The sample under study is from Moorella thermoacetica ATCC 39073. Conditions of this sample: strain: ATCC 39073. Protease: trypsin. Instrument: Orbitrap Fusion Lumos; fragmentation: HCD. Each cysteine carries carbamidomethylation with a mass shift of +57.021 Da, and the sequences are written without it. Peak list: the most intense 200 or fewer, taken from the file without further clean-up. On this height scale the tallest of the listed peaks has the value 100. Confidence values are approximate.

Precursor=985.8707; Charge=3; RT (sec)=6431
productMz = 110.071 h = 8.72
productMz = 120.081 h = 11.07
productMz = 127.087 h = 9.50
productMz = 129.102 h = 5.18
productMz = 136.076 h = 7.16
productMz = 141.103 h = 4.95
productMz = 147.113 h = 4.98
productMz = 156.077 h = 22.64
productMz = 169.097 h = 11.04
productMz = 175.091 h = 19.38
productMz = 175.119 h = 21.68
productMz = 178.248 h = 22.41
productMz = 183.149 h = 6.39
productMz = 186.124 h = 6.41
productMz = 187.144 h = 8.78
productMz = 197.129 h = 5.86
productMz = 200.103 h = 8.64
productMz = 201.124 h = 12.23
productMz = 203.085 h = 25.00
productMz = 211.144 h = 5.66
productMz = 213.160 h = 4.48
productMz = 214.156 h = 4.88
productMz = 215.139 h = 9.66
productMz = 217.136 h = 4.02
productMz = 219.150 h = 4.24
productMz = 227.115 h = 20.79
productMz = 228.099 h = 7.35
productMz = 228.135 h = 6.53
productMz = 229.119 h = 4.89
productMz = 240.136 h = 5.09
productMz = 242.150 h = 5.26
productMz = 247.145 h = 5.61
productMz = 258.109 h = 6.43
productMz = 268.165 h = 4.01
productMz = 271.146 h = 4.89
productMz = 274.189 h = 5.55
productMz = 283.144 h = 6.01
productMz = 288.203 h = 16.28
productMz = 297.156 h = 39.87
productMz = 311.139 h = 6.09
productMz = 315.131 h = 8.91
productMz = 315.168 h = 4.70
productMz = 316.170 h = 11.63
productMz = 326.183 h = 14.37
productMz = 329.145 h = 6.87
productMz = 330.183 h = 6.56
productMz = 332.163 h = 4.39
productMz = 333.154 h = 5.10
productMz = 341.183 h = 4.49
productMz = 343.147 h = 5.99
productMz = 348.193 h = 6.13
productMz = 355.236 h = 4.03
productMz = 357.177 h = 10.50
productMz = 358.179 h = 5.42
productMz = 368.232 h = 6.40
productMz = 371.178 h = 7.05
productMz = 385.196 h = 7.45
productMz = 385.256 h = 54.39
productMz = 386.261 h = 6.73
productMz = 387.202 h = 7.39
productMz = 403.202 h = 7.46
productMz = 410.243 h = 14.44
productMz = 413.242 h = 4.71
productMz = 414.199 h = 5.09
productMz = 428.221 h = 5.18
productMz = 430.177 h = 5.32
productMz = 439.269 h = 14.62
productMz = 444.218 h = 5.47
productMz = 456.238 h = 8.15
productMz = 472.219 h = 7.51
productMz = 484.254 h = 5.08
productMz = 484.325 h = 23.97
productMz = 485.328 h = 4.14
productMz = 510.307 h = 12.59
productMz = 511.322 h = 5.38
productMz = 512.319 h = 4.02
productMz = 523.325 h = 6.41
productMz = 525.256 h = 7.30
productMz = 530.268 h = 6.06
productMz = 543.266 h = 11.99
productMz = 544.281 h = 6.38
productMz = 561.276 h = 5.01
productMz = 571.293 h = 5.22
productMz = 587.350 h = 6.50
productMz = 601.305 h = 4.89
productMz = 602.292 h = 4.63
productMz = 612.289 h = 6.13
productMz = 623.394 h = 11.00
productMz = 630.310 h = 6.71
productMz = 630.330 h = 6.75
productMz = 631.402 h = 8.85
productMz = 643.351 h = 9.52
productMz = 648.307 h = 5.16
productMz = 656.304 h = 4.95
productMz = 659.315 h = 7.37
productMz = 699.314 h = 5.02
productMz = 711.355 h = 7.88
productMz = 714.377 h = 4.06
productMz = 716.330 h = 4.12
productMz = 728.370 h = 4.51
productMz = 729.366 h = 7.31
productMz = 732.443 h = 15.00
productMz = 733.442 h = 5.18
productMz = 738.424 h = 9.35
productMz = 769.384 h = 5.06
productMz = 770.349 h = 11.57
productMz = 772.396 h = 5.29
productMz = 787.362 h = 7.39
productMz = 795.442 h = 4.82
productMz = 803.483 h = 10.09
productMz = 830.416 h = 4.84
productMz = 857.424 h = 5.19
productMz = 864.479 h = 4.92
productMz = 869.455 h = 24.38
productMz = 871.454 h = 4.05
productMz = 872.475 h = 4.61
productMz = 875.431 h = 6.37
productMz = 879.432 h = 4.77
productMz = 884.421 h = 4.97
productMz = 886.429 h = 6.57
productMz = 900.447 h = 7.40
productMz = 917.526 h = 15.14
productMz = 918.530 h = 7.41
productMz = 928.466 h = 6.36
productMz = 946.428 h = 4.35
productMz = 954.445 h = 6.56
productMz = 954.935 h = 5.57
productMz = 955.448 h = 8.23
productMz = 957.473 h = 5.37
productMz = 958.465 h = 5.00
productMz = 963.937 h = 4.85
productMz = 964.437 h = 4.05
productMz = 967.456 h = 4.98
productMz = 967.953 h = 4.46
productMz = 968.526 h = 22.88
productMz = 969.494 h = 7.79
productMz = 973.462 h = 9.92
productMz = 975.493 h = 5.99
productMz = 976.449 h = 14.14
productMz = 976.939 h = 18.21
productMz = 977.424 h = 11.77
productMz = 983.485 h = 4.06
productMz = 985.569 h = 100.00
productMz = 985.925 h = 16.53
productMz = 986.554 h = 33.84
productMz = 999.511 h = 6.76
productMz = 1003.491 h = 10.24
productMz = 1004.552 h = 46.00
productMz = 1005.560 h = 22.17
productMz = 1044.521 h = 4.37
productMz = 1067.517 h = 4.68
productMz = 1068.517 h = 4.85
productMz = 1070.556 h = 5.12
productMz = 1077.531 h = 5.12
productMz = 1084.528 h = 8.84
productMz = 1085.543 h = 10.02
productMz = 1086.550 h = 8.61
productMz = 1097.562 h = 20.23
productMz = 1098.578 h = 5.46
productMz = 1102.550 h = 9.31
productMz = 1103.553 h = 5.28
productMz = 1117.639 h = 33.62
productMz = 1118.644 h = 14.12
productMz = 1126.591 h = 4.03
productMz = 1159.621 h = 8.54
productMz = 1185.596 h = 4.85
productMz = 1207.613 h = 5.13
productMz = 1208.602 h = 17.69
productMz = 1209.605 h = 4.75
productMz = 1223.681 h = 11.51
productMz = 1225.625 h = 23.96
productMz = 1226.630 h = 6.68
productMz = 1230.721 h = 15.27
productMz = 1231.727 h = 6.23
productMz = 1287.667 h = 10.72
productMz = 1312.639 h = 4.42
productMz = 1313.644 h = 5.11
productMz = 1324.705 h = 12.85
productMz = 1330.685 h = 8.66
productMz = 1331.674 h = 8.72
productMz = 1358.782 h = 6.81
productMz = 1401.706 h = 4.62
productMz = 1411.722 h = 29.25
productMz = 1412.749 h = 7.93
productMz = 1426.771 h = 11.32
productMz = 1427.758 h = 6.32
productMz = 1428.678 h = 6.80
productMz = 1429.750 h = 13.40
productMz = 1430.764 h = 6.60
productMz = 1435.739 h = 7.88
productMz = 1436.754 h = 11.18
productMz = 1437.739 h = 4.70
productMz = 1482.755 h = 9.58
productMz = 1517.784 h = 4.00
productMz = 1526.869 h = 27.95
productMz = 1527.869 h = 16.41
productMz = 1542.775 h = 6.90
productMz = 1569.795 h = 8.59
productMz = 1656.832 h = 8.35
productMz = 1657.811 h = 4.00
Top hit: VFTVNGQEQVLDVPAQLISNATFVPLR [very strong, 99%]
Mods: none
Bonds covered: 19 of 26
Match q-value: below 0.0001
Measured neutral mass: 2954.590 Da
Peak labels: immonium F = 120.081; y1 = 175.119; a2 = 219.150; b2 = 247.145; internal-VPA = 268.165; y2 = 288.203; internal-PAQ = 297.156; internal-GQE = 315.131; internal-TVN = 315.168; b3-H2O = 330.183; b3 = 348.193; internal-QLI = 355.236; internal-EQV = 357.177; internal-EQV iso1 = 358.179; y3-NH3 = 368.232; y3 = 385.256; y3 iso1 = 386.261; internal-PAQL = 410.243; y4 = 484.325; y4 iso1 = 485.328; internal-PAQLI = 523.325; b5-NH3 = 544.281; b6-NH3 = 601.305; y5 = 631.402; b7-H2O = 728.370; b7-NH3 = 729.366; y6 = 732.443; y6 iso1 = 733.442; y7 = 803.483; b8-H2O = 857.424; b8 = 875.431; y8 = 917.526; y8 iso1 = 918.530; a9 = 975.493; b9 = 1003.491; y9 = 1004.552; y9 iso1 = 1005.560; b10-H2O = 1084.528; b10-NH3 = 1085.543; b10-NH3 iso1 = 1086.550; b10 = 1102.550; b10 iso1 = 1103.553; y10 = 1117.639; y10 iso1 = 1118.644; y11 = 1230.721; y11 iso1 = 1231.727; b12-H2O = 1312.639; b12-NH3 = 1313.644; b12 = 1330.685; y12 = 1358.782; b13-H2O = 1411.722; b13 = 1429.750; b13 iso1 = 1430.764; y14 = 1526.869; y14 iso1 = 1527.869